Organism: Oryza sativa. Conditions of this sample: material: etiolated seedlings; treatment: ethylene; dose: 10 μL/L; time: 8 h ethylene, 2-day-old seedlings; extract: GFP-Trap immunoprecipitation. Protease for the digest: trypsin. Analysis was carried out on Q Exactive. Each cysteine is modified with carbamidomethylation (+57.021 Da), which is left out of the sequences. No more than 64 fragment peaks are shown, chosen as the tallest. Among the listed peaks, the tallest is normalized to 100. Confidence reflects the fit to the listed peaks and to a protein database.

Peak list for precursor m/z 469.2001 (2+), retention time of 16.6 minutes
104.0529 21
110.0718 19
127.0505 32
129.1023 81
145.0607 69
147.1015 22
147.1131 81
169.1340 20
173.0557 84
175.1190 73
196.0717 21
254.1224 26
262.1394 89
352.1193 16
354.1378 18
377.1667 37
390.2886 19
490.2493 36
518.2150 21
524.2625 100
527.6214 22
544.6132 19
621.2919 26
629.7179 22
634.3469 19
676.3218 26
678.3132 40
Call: DGSGMIDDK
Reliability: 0.99
Modifications: none
Elemental formula: C36H60N10O17S
Explained intensity: 53%
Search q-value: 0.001
Precursor neutral mass: 936.386 Da
Residues the ladder does not order: D1-G2
Assigned peaks: immonium M = 104.0529 | y1-H2O = 129.1023 | a2 = 145.0607 | y1 = 147.1131 | b2 = 173.0557 | y2 = 262.1394 | y3 = 377.1667 | y4 = 490.2493 | y5 = 621.2919 | y6 = 678.3132